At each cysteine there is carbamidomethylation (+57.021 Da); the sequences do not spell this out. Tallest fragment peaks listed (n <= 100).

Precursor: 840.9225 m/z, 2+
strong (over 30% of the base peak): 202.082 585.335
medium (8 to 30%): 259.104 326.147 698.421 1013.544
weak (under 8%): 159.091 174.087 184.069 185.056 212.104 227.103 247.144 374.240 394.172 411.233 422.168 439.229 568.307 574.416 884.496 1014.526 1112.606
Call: NSGYFVEWIPNNLK
Probability correct: 0.99
Modifications: none | Monoisotopic mass: 1679.8308 Da | Matched intensity: 94% | Backbone bonds with an ion: 9 of 13 | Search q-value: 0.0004 | Measured neutral mass: 1679.830 Da | Order taken from the database: N1-S2, P10-N11, N12-K14
Marked peaks: 159.09 -> imm. W; 174.09 -> a2; 184.07 -> b2-H2O; 185.06 -> b2-NH3; 202.08 -> b2; 212.10 -> int(PN); 247.14 -> int(FV); 259.10 -> b3; 326.15 -> int(PNN); 374.24 -> y3; 394.17 -> a4; 422.17 -> b4; 439.23 -> int(IPNN); 568.31 -> y5-NH3; 585.34 -> y5; 698.42 -> y6; 884.50 -> y7; 1013.54 -> y8; 1112.61 -> y9

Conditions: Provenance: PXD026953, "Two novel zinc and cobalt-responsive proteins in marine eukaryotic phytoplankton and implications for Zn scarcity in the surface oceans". Experimental condition: organism: Thalassiosira pseudonana; strain: CCMP1335; material: whole cells; treatment: cobalt added (no zinc); time: log phase; medium: EDTA-buffered trace metal seawater medium. Digestion protease: trypsin. Analysis was carried out on Q Exactive.